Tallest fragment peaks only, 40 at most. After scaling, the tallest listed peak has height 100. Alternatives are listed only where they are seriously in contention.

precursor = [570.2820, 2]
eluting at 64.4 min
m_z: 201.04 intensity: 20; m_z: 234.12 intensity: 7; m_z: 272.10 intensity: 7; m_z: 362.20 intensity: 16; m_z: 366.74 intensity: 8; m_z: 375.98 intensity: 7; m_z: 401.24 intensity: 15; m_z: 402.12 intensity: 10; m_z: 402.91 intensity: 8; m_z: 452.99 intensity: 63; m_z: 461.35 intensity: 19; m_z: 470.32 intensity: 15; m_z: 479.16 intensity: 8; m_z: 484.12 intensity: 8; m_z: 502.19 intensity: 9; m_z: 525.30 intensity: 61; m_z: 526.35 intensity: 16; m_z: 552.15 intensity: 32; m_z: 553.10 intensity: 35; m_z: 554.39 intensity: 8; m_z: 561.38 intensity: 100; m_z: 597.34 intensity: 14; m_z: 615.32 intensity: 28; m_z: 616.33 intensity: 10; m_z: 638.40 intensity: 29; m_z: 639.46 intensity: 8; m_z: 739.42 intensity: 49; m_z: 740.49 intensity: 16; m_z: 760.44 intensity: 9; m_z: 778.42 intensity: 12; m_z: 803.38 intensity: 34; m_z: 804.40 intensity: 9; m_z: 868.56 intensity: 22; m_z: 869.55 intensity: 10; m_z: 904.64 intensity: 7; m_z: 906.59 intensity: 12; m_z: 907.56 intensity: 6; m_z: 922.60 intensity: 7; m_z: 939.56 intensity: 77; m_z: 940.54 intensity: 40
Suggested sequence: AEAETLYQSK, probability 99%
Modified residues: none
Calculated mass: 1138.5506 Da
Precursor mass error: -1.0 ppm
Matched intensity: 73%
Bonds covered: 7 of 9
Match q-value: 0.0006
Order taken from the database: A1-E2, S9-K10
Fragment ions: 234.12 is y(2); 362.20 is y(3); 525.30 is y(4); 638.40 is y(5); 739.42 is y(6); 868.56 is y(7); 939.56 is y(8); 470.32 is y(8) 2+; 201.04 is b(2); 272.10 is b(3); 401.24 is b(4); 502.19 is b(5); 615.32 is b(6); 778.42 is b(7); 906.59 is b(8); 922.60 is y(8)-NH3; 461.35 is y(8)-H2O 2+; 597.34 is b(6)-H2O; 760.44 is b(7)-H2O; 561.38 is parent-H2O 2+; 526.35 is y(4) 13C; 616.33 is b(6) 13C; 639.46 is y(5) 13C; 740.49 is y(6) 13C; 869.55 is y(7) 13C; 907.56 is b(8) 13C; 940.54 is y(8) 13C

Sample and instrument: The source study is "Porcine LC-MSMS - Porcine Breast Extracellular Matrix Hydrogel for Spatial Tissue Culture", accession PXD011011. Taxon: Sus scrofa domesticus. Proteomic characterisation of the extracellular matrix extracted from decellularised porcine breast fatty tissue, used to make hydrogels and porous scaffolds for spatial culture of human breast cells. Decellularisation with detergents (conventional method versus a modified method) was followed by protein extraction with a urea/thiourea gradient and LC-MS/MS identification. The sample: material: decellularized breast fatty tissue extracellular matrix. Digestion: trypsin. Analysis was carried out on LTQ Orbitrap Elite. Expect fragment mass errors of up to 0.5 m/z.